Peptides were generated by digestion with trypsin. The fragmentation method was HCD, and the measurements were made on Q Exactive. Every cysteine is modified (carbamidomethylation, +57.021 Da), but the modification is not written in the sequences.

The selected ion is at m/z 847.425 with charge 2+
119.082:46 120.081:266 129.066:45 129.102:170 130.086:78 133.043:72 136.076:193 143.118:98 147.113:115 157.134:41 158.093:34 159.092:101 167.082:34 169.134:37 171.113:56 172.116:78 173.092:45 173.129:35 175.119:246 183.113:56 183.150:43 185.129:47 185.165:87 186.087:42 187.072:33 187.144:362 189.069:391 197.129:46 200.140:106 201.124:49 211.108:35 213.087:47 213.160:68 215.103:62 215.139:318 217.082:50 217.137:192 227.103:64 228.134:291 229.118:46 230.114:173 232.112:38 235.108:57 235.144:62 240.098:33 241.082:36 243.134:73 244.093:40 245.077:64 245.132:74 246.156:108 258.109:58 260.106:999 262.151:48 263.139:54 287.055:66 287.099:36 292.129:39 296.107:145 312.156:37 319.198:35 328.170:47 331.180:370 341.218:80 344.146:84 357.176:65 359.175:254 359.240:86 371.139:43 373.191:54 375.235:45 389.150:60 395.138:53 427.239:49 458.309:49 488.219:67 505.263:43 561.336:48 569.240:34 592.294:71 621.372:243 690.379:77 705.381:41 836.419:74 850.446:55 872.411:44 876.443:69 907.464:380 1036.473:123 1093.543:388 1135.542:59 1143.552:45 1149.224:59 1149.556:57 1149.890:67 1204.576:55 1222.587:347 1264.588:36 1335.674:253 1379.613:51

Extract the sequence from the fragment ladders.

Converting the precursor at m/z 847.425 (2+) to neutral mass gives 1692.835 Da.

y series, read from the C-terminus, starting from water plus a proton (19.018):
y1 175.119: +156.101 = R
y2 246.156: +71.037 = A
y3 359.240: +113.084 = L/I
y4 458.309: +99.069 = V
y5 621.372: +163.063 = Y
y7 850.446: +229.074 = maybe D + N; order not shown
y8 907.464: +57.018 = G
y9 1093.543: +186.079 = W
y10 1222.587: +129.044 = E
y11 1335.674: +113.087 = L/I
The whole peptide (MH+) lies 358.17 above the last y ion, matching a gap that this step does not resolve

b series, read from the N-terminus, beginning at a proton (1.007):
b2 189.069: +188.062 = maybe G + M, or S + T; order not shown
b3 260.106: +71.037 = A
b4 359.175: +99.069 = V

These steps get as far as [gap 188.062]AVLEWG[gap 229.074]YVLAR, leaving the gaps open. Mass does not tell L from I, so L stands for either.

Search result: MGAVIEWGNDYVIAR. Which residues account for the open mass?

188.062 Da is MG, whose residues add up to 188.062.
229.074 Da is ND, whose residues add up to 229.070.
The peptide's calculated mass is 1692.829 Da.

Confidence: high
What each peak is:
mz,ion
175.119,y1
246.156,y2
359.240,y3
458.309,y4
621.372,y5
850.446,y7
907.464,y8
1093.543,y9
1222.587,y10
1335.674,y11
189.069,b2
260.106,b3
359.175,b4
158.093,y1-NH3
1204.576,y10-H2O
232.112,a3
331.180,a4
228.134,int GAV
287.099,int GND
341.218,int GAVI
136.076,immonium Y
159.092,immonium W